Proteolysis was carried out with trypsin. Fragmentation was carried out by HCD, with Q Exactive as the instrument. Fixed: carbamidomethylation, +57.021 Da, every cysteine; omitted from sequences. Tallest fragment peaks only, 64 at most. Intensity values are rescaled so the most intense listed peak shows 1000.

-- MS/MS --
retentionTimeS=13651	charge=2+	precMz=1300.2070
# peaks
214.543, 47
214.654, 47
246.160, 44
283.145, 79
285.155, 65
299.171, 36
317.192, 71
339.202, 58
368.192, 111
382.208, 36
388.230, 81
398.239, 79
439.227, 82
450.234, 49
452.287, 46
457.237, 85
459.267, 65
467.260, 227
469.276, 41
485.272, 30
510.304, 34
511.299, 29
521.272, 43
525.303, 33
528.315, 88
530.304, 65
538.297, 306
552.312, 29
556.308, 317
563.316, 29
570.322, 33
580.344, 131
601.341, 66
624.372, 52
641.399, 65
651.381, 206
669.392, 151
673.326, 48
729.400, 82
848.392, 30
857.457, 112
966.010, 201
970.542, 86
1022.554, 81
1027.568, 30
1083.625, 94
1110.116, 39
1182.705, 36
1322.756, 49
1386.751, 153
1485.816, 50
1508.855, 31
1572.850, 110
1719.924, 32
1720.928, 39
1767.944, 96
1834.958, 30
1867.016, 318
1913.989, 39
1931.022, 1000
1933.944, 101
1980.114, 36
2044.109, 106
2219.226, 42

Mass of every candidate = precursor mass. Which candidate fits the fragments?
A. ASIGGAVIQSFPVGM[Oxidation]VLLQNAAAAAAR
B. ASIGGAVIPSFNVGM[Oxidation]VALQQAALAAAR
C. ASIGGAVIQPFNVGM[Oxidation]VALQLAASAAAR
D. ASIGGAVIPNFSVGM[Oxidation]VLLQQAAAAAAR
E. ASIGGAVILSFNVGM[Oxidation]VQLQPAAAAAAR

D. b and y ions matched in the spectrum: 13 for A, 14 for B, 10 for C, 20 for D and 13 for E.

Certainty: 99%
Peak labels: 317.192 (y3), 388.230 (y4), 459.267 (y5), 530.304 (y6), 601.341 (y7), 729.400 (y8), 857.457 (y9), 970.542 (y10), 1083.625 (y11), 1386.751 (y14), 1485.816 (y15), 1572.850 (y16), 1719.924 (y17), 1931.022 (y19), 966.010 (y19^2+), 2044.109 (y20), 1022.554 (y20^2+), 457.237 (b6), 556.308 (b7), 669.392 (b8), 1322.756 (y14-CH4SO), 1508.855 (y16-CH4SO), 1867.016 (y19-CH4SO), 1913.989 (y19-NH3), 368.192 (b5-H2O), 439.227 (b6-H2O), 538.297 (b7-H2O), 651.381 (b8-H2O), 2219.226 (b24-CH4SO), 528.315 (a7), 641.399 (a8), 285.155 (internal GGAV), 299.171 (internal IGGA), 1720.928 (y17 isotope)